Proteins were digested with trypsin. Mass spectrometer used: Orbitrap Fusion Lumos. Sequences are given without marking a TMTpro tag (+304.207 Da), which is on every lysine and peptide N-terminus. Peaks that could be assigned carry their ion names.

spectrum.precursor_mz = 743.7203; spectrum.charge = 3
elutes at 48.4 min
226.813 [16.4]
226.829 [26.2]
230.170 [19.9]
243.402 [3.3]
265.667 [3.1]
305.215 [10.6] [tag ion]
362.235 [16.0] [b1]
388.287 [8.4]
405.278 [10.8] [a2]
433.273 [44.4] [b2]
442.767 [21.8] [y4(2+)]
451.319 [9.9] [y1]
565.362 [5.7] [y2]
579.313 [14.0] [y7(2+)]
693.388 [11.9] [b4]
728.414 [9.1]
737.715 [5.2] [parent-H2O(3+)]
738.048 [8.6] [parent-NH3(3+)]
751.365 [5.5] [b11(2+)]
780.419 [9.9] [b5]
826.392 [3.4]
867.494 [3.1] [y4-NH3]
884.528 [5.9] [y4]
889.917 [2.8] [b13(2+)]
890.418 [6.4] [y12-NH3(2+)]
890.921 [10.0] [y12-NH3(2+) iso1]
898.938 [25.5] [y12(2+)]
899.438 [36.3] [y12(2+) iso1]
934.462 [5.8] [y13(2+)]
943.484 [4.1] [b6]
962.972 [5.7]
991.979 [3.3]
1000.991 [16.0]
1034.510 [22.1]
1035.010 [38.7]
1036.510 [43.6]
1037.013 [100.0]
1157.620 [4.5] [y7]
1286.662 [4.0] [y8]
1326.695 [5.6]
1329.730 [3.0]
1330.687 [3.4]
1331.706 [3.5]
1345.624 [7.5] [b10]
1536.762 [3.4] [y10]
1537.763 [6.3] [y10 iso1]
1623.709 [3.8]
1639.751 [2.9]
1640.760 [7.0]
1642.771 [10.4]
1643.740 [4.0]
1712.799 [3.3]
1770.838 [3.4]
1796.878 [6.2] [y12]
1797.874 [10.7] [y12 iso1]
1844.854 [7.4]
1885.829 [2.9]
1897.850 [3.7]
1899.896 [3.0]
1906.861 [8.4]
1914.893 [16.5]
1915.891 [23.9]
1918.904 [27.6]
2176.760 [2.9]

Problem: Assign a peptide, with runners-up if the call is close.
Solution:
1. GAPYSYESADRYNK: 99%

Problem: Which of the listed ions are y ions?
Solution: y1, y2, y4, y7, y8, y10, y12 and y13.

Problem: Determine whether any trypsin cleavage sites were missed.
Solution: 1 in total, after R11.

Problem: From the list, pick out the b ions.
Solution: b1, b2, b4, b5, b6, b10, b11 and b13.

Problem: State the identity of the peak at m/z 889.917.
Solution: At m/z 889.917: b13(2+), corresponding to the first 13 residues (GAPYSYESADRYN), charge 2+.